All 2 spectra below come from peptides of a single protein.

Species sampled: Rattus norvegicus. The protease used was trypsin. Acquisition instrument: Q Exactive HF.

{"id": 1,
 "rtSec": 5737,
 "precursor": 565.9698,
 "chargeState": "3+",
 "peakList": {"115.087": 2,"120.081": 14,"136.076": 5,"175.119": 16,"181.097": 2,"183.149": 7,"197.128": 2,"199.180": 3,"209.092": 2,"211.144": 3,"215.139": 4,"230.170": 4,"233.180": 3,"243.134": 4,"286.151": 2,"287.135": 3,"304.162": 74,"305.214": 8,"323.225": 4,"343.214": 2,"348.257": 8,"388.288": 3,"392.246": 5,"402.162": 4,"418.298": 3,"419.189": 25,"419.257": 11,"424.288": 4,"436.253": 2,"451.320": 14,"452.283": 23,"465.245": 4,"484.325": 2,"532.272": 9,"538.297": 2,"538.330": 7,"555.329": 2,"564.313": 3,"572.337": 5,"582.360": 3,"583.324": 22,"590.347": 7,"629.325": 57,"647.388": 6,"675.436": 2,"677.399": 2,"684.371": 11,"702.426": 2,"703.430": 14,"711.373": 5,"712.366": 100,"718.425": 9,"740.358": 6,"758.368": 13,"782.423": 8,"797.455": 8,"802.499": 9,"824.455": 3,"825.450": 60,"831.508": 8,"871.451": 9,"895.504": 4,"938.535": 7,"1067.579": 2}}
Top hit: (tmtpro)-FMELLEPLN(deam)ER
Confidence in the match: high, 99%
Ion assignments:
| m/z | ion |
|---|---|
| 120.081 | imm(F) |
| 175.119 | y1 |
| 183.149 | internal PL-CO |
| 211.144 | internal PL |
| 215.139 | internal EL-CO |
| 243.134 | internal EL |
| 286.151 | y2-H2O |
| 287.135 | y2-NH3 |
| 304.162 | y2 |
| 305.214 | tag ion |
| 402.162 | y3-NH3 |
| 419.189 | y3 |
| 424.288 | a1 |
| 452.283 | b1 |
| 532.272 | y4 |
| 555.329 | a2 |
| 583.324 | b2 |
| 629.325 | y5 |
| 684.371 | a3 |
| 712.366 | b3 |
| 740.358 | y6-H2O |
| 758.368 | y6 |
| 797.455 | a4 |
| 825.450 | b4 |
| 871.451 | y7 |
| 938.535 | b5 |
| 1067.579 | b6 |

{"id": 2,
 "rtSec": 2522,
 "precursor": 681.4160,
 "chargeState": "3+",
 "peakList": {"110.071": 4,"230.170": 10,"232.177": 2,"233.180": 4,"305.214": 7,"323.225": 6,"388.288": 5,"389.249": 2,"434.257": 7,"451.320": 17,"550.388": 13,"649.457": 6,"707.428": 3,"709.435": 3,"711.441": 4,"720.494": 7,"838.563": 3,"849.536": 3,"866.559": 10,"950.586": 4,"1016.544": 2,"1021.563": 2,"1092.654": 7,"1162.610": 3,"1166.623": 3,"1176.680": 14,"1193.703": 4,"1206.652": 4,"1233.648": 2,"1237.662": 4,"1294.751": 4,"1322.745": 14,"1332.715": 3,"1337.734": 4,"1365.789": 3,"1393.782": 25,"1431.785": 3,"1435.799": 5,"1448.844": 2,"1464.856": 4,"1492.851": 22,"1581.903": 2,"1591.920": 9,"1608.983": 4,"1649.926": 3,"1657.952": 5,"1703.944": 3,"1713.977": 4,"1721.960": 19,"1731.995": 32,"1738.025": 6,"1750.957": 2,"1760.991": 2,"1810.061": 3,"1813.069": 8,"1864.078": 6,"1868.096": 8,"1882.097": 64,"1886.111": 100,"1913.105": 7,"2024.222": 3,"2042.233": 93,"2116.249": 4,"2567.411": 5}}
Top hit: (tmtpro)-EK(tmtpro)PETEAVVK(tmtpro)
Confidence in the match: high, 99%
Ion assignments:
| m/z | ion |
|---|---|
| 305.214 | tag ion |
| 434.257 | b1 |
| 451.320 | y1 |
| 550.388 | y2 |
| 649.457 | y3 |
| 720.494 | y4 |
| 838.563 | a2 |
| 849.536 | y5 |
| 866.559 | b2 |
| 950.586 | y6 |
| 1092.654 | b4 |
| 1176.680 | y8 |
| 1193.703 | b5 |
| 1294.751 | a6 |
| 1322.745 | b6 |
| 1365.789 | a7 |
| 1393.782 | b7 |
| 1464.856 | a8 |
| 1492.851 | b8 |
| 1591.920 | b9 |
| 1608.983 | y9 |
| 2042.233 | prec |

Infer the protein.
Spectrin beta chain (Sptbn1, A6JQC5).